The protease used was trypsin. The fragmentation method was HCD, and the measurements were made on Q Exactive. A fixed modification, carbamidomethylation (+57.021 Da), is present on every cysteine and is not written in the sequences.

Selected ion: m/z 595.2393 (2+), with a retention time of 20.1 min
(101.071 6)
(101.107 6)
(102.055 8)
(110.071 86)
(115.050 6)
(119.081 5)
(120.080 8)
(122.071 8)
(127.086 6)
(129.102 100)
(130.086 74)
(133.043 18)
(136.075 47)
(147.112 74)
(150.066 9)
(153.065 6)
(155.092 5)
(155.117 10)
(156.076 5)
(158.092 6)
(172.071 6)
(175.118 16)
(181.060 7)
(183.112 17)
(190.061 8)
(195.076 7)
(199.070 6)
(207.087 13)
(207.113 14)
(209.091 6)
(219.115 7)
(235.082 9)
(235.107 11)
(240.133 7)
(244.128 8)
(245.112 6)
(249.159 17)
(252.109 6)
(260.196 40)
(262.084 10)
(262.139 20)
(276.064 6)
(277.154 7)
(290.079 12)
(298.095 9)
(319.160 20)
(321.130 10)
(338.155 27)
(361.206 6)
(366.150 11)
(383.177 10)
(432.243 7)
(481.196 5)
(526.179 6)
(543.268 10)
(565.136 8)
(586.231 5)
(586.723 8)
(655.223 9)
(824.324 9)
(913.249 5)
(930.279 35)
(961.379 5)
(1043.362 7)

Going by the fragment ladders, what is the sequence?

The precursor ion at m/z 595.2393 carries charge 2+, so its neutral mass is 1188.464 Da.

y ions: C-terminus first, starting mass water plus a proton (19.018):
y1 147.112: +128.094 = K
y2 260.196: +113.084 = L/I
y(n) 824.324: +564.128 = a gap, not read here
y(n) 961.379: +137.055 = H
End of the y ladder to MH+: 228.09 = tentatively D + L/I, or E + V, or M + P, or N + N, order unknown

In the b series, reading runs from the N-terminus and begins at a proton (1.007):
b(n) 115.050: +114.043 = a gap consistent with N, or G + G
b(n) 366.150: +251.100 = tentatively H + N, order unknown
b(n) 526.179: +160.029 = C(+57.02)
b(n) 655.223: +129.044 = E
b(n) 930.279: +275.056 = tentatively C(+57.02) + D, order unknown
b(n) 1043.362: +113.083 = L/I
Step from the last b ion to MH+ less water: 128.10 = K

b 115.050 plus y 961.379 differs from the neutral mass plus two protons by 114.05 = N

Sequence with mass gaps: <gap 114.043>NHCE<gap 275.056>LK. I and L are not distinguished.

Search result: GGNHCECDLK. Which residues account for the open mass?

Gap 114.043 -> GG (114.043)
Gap 275.056 -> C(+57.02)D (275.058)
Peptide mass: 1188.465 Da (calculated).

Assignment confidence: 0.99
Peak annotations:
101.107 → K immonium
102.055 → E immonium
110.071 → H immonium
115.050 → b_2
129.102 → y_1-H2O
130.086 → y_1-NH3
133.043 → C(cam) immonium
147.112 → y_1
260.196 → y_2
338.155 → a_4
366.150 → b_4
481.196 → y_7++
526.179 → b_5
565.136 → internal CECD
586.231 → prec-H2O++
586.723 → prec-NH3++
655.223 → b_6
824.324 → y_6
913.249 → b_8-NH3
930.279 → b_8
961.379 → y_7
1043.362 → b_9